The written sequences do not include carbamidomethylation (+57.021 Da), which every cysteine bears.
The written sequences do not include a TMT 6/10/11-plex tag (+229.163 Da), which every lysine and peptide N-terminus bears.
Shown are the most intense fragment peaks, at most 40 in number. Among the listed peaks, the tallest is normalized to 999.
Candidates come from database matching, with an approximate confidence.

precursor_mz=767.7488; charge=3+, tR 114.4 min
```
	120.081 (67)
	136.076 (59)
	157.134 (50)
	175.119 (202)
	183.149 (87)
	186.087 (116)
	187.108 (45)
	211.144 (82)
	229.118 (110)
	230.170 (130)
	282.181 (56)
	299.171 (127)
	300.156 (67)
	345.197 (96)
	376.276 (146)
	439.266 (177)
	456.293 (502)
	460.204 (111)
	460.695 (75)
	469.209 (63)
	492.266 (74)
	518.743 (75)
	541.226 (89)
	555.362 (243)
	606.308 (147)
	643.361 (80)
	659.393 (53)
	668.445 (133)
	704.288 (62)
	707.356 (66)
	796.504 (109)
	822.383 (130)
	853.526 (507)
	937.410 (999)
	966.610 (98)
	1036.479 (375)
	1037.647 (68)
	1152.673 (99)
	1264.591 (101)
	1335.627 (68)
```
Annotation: 175.119 y1; 456.293 y4; 555.362 y5; 668.445 y6; 796.504 y7; 853.526 y8; 966.610 y9; 1037.647 y10; 1152.673 y11; 345.197 b1; 492.266 b2; 606.308 b3; 707.356 b4; 822.383 b5; 937.410 b6; 1036.479 b7; 1264.591 b9; 1335.627 b10; 439.266 y4-NH3; 183.149 int PL-CO; 186.087 int GQ; 211.144 int PL; 229.118 int ID; 282.181 int PLA; 299.171 int IGQ; 300.156 int IDA; 120.081 Imm-F; 230.170 whole tag
Peptide call: DFNTDDVIDAIGQLVPLAR
Probability: 0.99
Mass error: +1.3 ppm
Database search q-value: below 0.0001
Taxon: Synechococcus elongatus
Neutral mass: 2300.225 Da
Stretches of unproven order: P16-A18

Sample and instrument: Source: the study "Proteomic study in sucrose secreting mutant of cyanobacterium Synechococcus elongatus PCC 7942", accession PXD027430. Organism: Synechococcus elongatus PCC 7942 = FACHB-805. Sample details: strain: PCC 7942. The protein sample was treated with trypsin for digestion. Spectrometer: Q Exactive HF.